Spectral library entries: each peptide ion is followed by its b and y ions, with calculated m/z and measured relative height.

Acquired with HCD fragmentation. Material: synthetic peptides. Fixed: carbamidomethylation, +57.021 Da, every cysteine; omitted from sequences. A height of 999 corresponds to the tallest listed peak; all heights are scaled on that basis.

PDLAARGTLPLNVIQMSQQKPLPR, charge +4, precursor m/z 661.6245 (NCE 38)
[175.119, 161] <y1>
[213.087, 436] <b2>
[272.172, 310] <y2>
[326.171, 125] <b3>
[385.256, 44] <y3>
[391.711, 127] <b8^2>
[397.208, 63] <b4>
[448.253, 182] <b9^2>
[477.280, 67] <y8^2>
[482.309, 999] <y4>
[496.780, 267] <b10^2>
[542.800, 122] <y9^2>
[553.322, 91] <b11^2>
[606.830, 128] <y10^2>
[610.343, 118] <b12^2>
[610.404, 132] <y5>
[659.878, 73] <b13^2>
[663.372, 180] <y11^2>
[712.906, 28] <y12^2>
[738.462, 189] <y6>
[769.927, 88] <y13^2>
[782.416, 186] <b8>
[849.479, 61] <y23^3>
[866.521, 163] <y7>
[895.500, 608] <b9>
[953.553, 370] <y8>
[1017.544, 47] <b19^2>
[1084.593, 318] <y9>
[1105.636, 77] <b11>
[1212.652, 293] <y10>
[1219.679, 74] <b12>
[1325.736, 156] <y11>

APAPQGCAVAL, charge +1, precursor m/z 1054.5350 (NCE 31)
[465.246, 260] <b5>
[682.298, 501] <b7>
[753.335, 419] <b8>
[815.408, 999] <y8>
[852.403, 910] <b9>
[886.445, 235] <y9>
[923.440, 326] <b10>

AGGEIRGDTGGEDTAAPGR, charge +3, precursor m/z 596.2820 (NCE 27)
[129.066, 262] <b2>
[165.100, 74] <y3^2>
[175.119, 68] <y1>
[186.087, 54] <b3>
[232.140, 28] <y2>
[286.661, 53] <y6^2>
[315.130, 124] <b4>
[329.193, 752] <y3>
[344.175, 39] <y7^2>
[400.230, 897] <y4>
[429.209, 57] <b9^2>
[457.720, 60] <b10^2>
[471.267, 999] <y5>
[486.231, 76] <b11^2>
[516.241, 38] <y11^2>
[550.752, 233] <b12^2>
[572.315, 474] <y6>
[608.265, 429] <b13^2>
[658.789, 445] <b14^2>
[680.316, 69] <y14^2>
[687.342, 462] <y7>
[694.308, 102] <b15^2>
[729.826, 56] <b16^2>
[736.858, 160] <y15^2>
[756.363, 143] <b8>
[801.379, 44] <y16^2>
[816.385, 48] <y8>
[829.890, 152] <y17^2>
[857.411, 144] <b9>
[858.401, 198] <y18^2>
[873.406, 63] <y9>
[914.433, 155] <b10>
[930.428, 48] <y10>
[971.454, 217] <b11>
[1100.497, 164] <b12>
[1215.524, 109] <b13>

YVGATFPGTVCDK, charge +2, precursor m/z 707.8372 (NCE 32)
[147.113, 227] <y1>
[263.139, 273] <b2>
[320.160, 211] <b3>
[422.170, 229] <y3>
[521.239, 105] <y4>
[736.366, 93] <b7>
[776.361, 999] <y7>
[923.429, 203] <y8>
[1024.477, 199] <y9>
[1095.514, 71] <y10>
[1152.535, 436] <y11>
[1153.535, 218] <b11>

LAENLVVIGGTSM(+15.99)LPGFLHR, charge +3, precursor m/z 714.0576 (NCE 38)
[175.119, 201] <y1>
[185.128, 230] <b2>
[312.178, 111] <y2>
[314.171, 79] <b3>
[363.706, 84] <y6^2>
[425.262, 102] <y3>
[428.214, 159] <b4>
[541.298, 101] <b5>
[572.330, 22] <y4>
[629.352, 117] <y5>
[640.366, 51] <b6>
[644.827, 34] <y12^2>
[701.369, 51] <y13^2>
[726.405, 999] <y6>
[739.435, 22] <b7>
[839.489, 151] <y7>
[986.524, 48] <y8>
[1073.556, 49] <y9>
[1174.604, 22] <y10>
[1231.625, 31] <y11>
[1288.647, 99] <y12>
[1401.731, 50] <y13>

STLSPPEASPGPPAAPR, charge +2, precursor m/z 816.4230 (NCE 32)
[175.119, 9] <y1>
[189.087, 39] <b2>
[272.172, 25] <y2>
[302.171, 32] <b3>
[343.209, 16] <y3>
[381.716, 11] <y8^2>
[389.203, 39] <b4>
[414.246, 3] <y4>
[425.233, 4] <y9^2>
[486.256, 7] <b5>
[511.299, 8] <y5>
[525.272, 2] <y11^2>
[573.799, 84] <y12^2>
[608.352, 26] <y6>
[622.325, 999] <y13^2>
[665.373, 17] <y7>
[665.841, 23] <y14^2>
[712.351, 3] <b7>
[762.426, 205] <y8>
[783.388, 9] <b8>
[849.458, 93] <y9>
[870.420, 9] <b9>
[920.495, 64] <y10>
[1049.537, 29] <y11>
[1146.590, 161] <y12>
[1243.643, 225] <y13>
[1330.675, 35] <y14>
[1443.759, 4] <y15>

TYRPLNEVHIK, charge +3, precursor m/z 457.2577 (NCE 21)
[147.113, 103] <y1>
[199.132, 20] <y3^2>
[211.113, 30] <b3^2>
[248.666, 72] <y4^2>
[259.640, 20] <b4^2>
[260.197, 97] <y2>
[265.118, 113] <b2>
[313.187, 38] <y5^2>
[316.182, 84] <b5^2>
[370.208, 126] <y6^2>
[373.203, 220] <b6^2>
[397.256, 178] <y3>
[421.219, 94] <b3>
[437.725, 202] <b7^2>
[475.277, 72] <y8^2>
[487.259, 26] <b8^2>
[496.324, 245] <y4>
[518.272, 10] <b4>
[553.327, 999] <y9^2>
[555.788, 202] <b9^2>
[612.330, 81] <b10^2>
[625.367, 196] <y5>
[631.356, 143] <b5>
[634.859, 620] <y10^2>
[739.410, 138] <y6>
[745.399, 69] <b6>
[852.494, 9] <y7>
[874.442, 65] <b7>
[949.547, 9] <y8>
[973.510, 24] <b8>

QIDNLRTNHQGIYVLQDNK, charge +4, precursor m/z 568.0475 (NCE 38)
[147.113, 351] <y1>
[242.150, 249] <b2>
[261.156, 816] <y2>
[357.177, 184] <b3>
[364.856, 183] <b9^3>
[376.183, 506] <y3>
[504.241, 388] <y4>
[546.781, 449] <b9^2>
[617.325, 999] <y5>
[639.321, 207] <b11^2>
[695.863, 62] <b12^2>
[716.394, 389] <y6>
[879.457, 260] <y7>
[955.496, 74] <b8>

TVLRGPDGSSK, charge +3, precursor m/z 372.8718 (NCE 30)
[147.113, 252] <y1>
[201.123, 102] <b2>
[234.145, 130] <y2>
[321.177, 24] <y3>
[378.198, 174] <y4>
[402.204, 57] <y8^2>
[458.746, 999] <y9^2>
[508.280, 257] <y10^2>
[647.299, 43] <y7>

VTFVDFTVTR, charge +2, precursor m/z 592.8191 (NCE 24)
[175.119, 53] <y1>
[201.123, 474] <b2>
[276.167, 64] <y2>
[348.192, 184] <b3>
[375.235, 75] <y3>
[419.227, 10] <y7^2>
[447.260, 87] <b4>
[476.283, 161] <y4>
[492.761, 331] <y8^2>
[543.285, 133] <y9^2>
[562.287, 59] <b5>
[623.351, 272] <y5>
[709.356, 23] <b6>
[738.378, 999] <y6>
[810.403, 9] <b7>
[837.446, 633] <y7>
[984.515, 939] <y8>
[1085.563, 148] <y9>

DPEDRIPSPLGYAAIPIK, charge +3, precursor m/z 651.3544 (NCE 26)
[147.113, 66] <y1>
[213.087, 112] <b2>
[260.197, 18] <y2>
[307.132, 10] <b5^2>
[342.130, 53] <b3>
[357.250, 545] <y3>
[363.674, 49] <b6^2>
[388.239, 61] <y7^2>
[412.201, 75] <b7^2>
[416.750, 14] <y8^2>
[455.717, 262] <b8^2>
[457.157, 19] <b4>
[470.334, 84] <y4>
[504.243, 365] <b9^2>
[521.818, 643] <y10^2>
[541.371, 195] <y5>
[560.785, 284] <b10^2>
[589.296, 185] <b11^2>
[612.408, 340] <y6>
[613.258, 19] <b5>
[613.861, 98] <y12^2>
[670.828, 95] <b12^2>
[706.346, 129] <b13^2>
[726.342, 299] <b6>
[741.865, 91] <b14^2>
[748.453, 30] <y14^2>
[775.471, 233] <y7>
[798.407, 38] <b15^2>
[805.967, 130] <y15^2>
[823.394, 14] <b7>
[832.493, 999] <y8>
[870.488, 203] <y16^2>
[910.427, 562] <b8>
[945.577, 174] <y9>
[1042.630, 168] <y10>
[1120.563, 60] <b10>
[1129.662, 54] <y11>
[1177.585, 93] <b11>
[1226.714, 30] <y12>

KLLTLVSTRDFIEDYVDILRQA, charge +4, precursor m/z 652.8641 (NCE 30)
[218.114, 27] <y2>
[242.186, 21] <b2>
[300.695, 29] <y5^2>
[355.270, 19] <b3>
[358.208, 22] <y6^2>
[374.215, 164] <y3>
[407.743, 31] <y7^2>
[456.318, 23] <b4>
[487.299, 407] <y4>
[564.343, 23] <b10^2>
[569.402, 52] <b5>
[600.383, 196] <y5>
[637.877, 94] <b11^2>
[647.662, 12] <y16^3>
[668.471, 27] <b6>
[694.419, 168] <b12^2>
[715.410, 884] <y6>
[758.940, 130] <b13^2>
[797.781, 78] <b20^3>
[814.478, 147] <y7>
[816.454, 999] <b14^2>
[840.467, 28] <b21^3>
[897.985, 444] <b15^2>
[947.520, 49] <b16^2>
[1005.033, 204] <b17^2>
[1061.575, 19] <b18^2>

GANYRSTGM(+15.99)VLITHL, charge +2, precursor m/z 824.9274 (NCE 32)
[129.066, 10] <b2>
[243.109, 13] <b3>
[269.161, 999] <y2>
[370.208, 618] <y3>
[477.709, 112] <b9^2>
[483.293, 143] <y4>
[527.243, 182] <b10^2>
[562.273, 51] <b5>
[583.785, 139] <b11^2>
[596.377, 56] <y5>
[640.327, 32] <b12^2>
[690.851, 86] <b13^2>
[695.445, 15] <y6>
[750.353, 97] <b7>
[759.380, 83] <b14^2>
[760.898, 12] <y13^2>
[954.410, 135] <b9>
[1053.478, 218] <b10>
[1087.582, 39] <y10>
[1166.562, 245] <b11>
[1279.646, 294] <b12>
[1380.694, 271] <b13>